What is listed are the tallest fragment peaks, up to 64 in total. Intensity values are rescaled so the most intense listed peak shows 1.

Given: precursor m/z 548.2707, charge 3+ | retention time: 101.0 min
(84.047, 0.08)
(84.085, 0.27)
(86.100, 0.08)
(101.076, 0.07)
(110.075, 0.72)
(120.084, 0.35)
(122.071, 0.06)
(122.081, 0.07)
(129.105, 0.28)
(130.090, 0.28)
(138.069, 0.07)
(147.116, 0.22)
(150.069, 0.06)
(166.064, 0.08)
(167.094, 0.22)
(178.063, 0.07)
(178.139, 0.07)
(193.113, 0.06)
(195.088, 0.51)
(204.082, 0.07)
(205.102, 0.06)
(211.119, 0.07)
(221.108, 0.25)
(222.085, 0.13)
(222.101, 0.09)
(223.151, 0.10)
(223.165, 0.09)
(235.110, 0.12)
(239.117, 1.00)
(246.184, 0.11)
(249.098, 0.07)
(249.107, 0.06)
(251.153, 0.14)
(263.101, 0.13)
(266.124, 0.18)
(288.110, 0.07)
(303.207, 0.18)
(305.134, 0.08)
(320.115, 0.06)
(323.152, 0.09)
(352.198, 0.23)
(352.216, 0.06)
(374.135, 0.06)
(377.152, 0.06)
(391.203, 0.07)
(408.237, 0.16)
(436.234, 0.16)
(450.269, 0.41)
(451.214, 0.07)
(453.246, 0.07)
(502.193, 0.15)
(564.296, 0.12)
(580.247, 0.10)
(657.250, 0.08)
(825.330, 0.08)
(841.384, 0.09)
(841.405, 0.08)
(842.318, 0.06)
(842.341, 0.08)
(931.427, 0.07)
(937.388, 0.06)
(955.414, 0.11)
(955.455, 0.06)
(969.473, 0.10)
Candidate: THIGQHQEFDFGVK (prob. 0.99)
Mods: none
Chemical formula: C74H107N21O22
Monoisotopic mass: 1641.7900 Da
Matched intensity: 29%
Backbone bonds with an ion: 8 of 13
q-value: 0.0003
Peak assignments:
246.184	y2
303.207	y3
450.269	y4
841.405	y7
969.473	y8
239.117	b2
352.198	b3
931.427	b8
221.108	b2-18
391.203	b4-18
211.119	a2
436.234	internal HIGQ

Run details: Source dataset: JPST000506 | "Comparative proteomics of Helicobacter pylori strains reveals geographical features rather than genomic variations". The sample: organism: Helicobacter pylori. Digestion of the proteins employed trypsin.